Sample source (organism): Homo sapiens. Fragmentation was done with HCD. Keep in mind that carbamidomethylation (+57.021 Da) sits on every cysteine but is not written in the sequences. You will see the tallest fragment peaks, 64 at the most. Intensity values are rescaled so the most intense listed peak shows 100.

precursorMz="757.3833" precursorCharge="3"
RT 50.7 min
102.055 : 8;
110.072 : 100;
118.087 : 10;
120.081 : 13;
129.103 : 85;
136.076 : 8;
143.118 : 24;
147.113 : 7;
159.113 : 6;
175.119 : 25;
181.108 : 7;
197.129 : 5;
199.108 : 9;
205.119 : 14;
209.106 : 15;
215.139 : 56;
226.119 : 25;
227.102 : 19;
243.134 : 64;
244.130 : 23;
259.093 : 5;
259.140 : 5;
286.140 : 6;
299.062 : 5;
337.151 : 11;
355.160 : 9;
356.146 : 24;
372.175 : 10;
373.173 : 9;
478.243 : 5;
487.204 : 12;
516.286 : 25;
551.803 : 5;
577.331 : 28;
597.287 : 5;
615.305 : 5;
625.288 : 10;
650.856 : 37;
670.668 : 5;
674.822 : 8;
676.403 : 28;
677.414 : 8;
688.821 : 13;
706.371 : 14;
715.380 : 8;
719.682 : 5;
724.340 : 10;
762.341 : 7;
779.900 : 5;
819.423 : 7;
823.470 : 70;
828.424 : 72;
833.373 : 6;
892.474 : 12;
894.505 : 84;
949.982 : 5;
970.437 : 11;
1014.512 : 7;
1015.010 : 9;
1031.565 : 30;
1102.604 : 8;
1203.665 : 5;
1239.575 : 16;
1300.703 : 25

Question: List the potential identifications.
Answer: LEEDKPEEPTAHAFVSTLTR
Conf.: 99%

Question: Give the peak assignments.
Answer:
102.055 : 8 [Imm-E];
110.072 : 100 [Imm-H];
118.087 : 10 [n/a];
120.081 : 13 [Imm-F];
129.103 : 85 [n/a];
136.076 : 8 [n/a];
143.118 : 24 [n/a];
147.113 : 7 [n/a];
159.113 : 6 [n/a];
175.119 : 25 [y1];
181.108 : 7 [int. AH-CO];
197.129 : 5 [n/a];
199.108 : 9 [int. PT];
205.119 : 14 [n/a];
209.106 : 15 [int. AH];
215.139 : 56 [a2];
226.119 : 25 [n/a];
227.102 : 19 [int. PE];
243.134 : 64 [b2];
244.130 : 23 [int. DK];
259.093 : 5 [int. EE];
259.140 : 5 [y2-NH3];
286.140 : 6 [n/a];
299.062 : 5 [n/a];
337.151 : 11 [n/a];
355.160 : 9 [int. EDK-H2O];
356.146 : 24 [int. PEE];
372.175 : 10 [b3];
373.173 : 9 [int. EDK];
478.243 : 5 [int. PTAHA];
487.204 : 12 [b4];
516.286 : 25 [y9^2+];
551.803 : 5 [y10^2+];
577.331 : 28 [y5];
597.287 : 5 [b5-H2O];
615.305 : 5 [b5];
625.288 : 10 [int. PEEPTA];
650.856 : 37 [y12^2+];
670.668 : 5 [n/a];
674.822 : 8 [n/a];
676.403 : 28 [y6];
677.414 : 8 [n/a];
688.821 : 13 [b12^2+];
706.371 : 14 [y13-H2O^2+];
715.380 : 8 [y13^2+];
719.682 : 5 [n/a];
724.340 : 10 [b13^2+];
762.341 : 7 [n/a];
779.900 : 5 [y14^2+];
819.423 : 7 [y15-H2O^2+];
823.470 : 70 [y7];
828.424 : 72 [y15^2+];
833.373 : 6 [n/a];
892.474 : 12 [y16^2+];
894.505 : 84 [y8];
949.982 : 5 [y17^2+];
970.437 : 11 [b8];
1014.512 : 7 [y18^2+];
1015.010 : 9 [y18^2+ M+1];
1031.565 : 30 [y9];
1102.604 : 8 [y10];
1203.665 : 5 [n/a];
1239.575 : 16 [b11];
1300.703 : 25 [y12]